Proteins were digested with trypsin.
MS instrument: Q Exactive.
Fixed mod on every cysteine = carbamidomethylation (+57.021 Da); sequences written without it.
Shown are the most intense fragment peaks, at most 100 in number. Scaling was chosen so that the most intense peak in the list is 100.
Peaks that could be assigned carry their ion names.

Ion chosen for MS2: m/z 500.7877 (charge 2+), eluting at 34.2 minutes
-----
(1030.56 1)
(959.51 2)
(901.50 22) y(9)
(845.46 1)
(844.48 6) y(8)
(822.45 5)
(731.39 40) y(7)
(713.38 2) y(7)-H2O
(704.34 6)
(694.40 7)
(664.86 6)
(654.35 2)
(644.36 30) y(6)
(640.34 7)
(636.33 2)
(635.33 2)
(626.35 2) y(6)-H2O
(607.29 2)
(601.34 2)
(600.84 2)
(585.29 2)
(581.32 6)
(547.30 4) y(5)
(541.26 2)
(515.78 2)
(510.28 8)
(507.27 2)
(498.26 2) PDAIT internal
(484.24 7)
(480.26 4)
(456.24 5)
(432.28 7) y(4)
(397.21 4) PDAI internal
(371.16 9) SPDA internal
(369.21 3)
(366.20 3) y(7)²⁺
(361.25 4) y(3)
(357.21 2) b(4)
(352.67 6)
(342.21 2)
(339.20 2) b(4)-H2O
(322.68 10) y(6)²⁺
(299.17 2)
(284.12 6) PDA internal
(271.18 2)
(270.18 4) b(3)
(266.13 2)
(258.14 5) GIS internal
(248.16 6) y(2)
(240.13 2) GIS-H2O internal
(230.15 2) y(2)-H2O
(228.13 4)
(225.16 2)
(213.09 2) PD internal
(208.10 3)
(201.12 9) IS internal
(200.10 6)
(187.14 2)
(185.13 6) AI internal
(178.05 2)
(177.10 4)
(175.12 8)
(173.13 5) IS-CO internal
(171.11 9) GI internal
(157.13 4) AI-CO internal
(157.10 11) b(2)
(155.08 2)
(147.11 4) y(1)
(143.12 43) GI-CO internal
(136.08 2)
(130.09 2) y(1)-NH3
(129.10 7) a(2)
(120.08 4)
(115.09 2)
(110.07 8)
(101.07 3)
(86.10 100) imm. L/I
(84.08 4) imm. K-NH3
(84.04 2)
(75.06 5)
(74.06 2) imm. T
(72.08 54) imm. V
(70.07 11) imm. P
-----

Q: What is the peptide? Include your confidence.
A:
- VGISPDAITK, 0.99

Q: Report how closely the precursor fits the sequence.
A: From the calculated m/z, 500.7873, an error of +0.8 ppm follows.

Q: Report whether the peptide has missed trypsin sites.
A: None were missed.

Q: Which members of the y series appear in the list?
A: y1, y2, y3, y4, y5, y6, y7, y8 and y9.